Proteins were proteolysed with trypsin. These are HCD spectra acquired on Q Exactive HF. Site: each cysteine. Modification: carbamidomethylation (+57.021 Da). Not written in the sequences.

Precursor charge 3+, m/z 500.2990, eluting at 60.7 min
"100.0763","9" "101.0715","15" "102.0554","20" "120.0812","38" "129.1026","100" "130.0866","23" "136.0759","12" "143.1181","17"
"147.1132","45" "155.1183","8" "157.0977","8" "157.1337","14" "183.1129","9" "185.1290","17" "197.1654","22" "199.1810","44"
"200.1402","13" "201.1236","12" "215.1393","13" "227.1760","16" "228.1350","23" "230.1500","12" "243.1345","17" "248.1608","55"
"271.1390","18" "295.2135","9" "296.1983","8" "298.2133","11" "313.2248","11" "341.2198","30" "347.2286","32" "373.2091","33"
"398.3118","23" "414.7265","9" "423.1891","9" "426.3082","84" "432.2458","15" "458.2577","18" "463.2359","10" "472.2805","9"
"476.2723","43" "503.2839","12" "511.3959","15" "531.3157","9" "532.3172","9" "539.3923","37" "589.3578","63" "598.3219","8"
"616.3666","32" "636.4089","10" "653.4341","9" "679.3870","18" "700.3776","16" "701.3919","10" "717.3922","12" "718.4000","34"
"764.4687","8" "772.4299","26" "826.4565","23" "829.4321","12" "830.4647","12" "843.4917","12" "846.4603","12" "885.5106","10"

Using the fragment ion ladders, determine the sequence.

Given a precursor m/z of 500.2990 and a charge of 3+, the neutral mass equals 1497.875 Da.

With water plus a proton (19.018) as the starting point, the y ladder from the C-terminus reads:
y1 147.1132: +128.0954 = K
y2 248.1608: +101.0476 = T
y3 347.2286: +99.0678 = V
y4 476.2723: +129.0437 = E
y5 589.3578: +113.0855 = L/I
y6 718.4000: +129.0422 = E
y7 846.4603: +128.0603 = Q
Last y ion to whole peptide (MH+): 652.42 = unidentified residues

b ladder, starting at 1.007 for a proton, read from the N-terminus:
b(n) 313.2248: +312.2175 = possibly R + R
b(n) 426.3082: +113.0834 = L/I
b(n) 539.3923: +113.0841 = L/I
b(n) 653.4341: +114.0418 = N

Sequence with mass gaps: <gap 312.2175>LLNQELEVTK. Leu and Ile weigh the same, so both are written L.

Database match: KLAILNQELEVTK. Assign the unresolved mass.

The gap of 312.2175 is KLA, calculated 312.216.
The peptide's calculated mass is 1497.877 Da.

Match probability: 98%
Ions assigned: 147.1132 (y1 +K), 248.1608 (y2 +T), 347.2286 (y3 +V), 476.2723 (y4 +E), 589.3578 (y5 +L), 718.4000 (y6 +E), 846.4603 (y7 +Q), 313.2248 (b3 +KLA), 426.3082 (b4 +I), 539.3923 (b5 +L), 653.4341 (b6 +N), 129.1026 (y1-H2O), 130.0866 (y1-NH3), 230.1500 (y2-H2O), 458.2577 (y4-H2O), 829.4321 (y7-NH3), 414.7265 (y7-H2O^2), 295.2135 (b3-H2O), 296.1983 (b3-NH3), 636.4089 (b6-NH3), 764.4687 (b7-NH3), 398.3118 (a4), 511.3959 (a5), 157.1337 (internal LA-CO), 183.1129 (internal VT-H2O), 185.1290 (internal LA), 199.1810 (internal IL-CO), 200.1402 (internal LN-CO), 201.1236 (internal VT), 215.1393 (internal EL-CO), 227.1760 (internal IL), 228.1350 (internal LN), 243.1345 (internal EL), 298.2133 (internal LAI), 341.2198 (internal ILN), 101.0715 (Q immonium), 102.0554 (E immonium)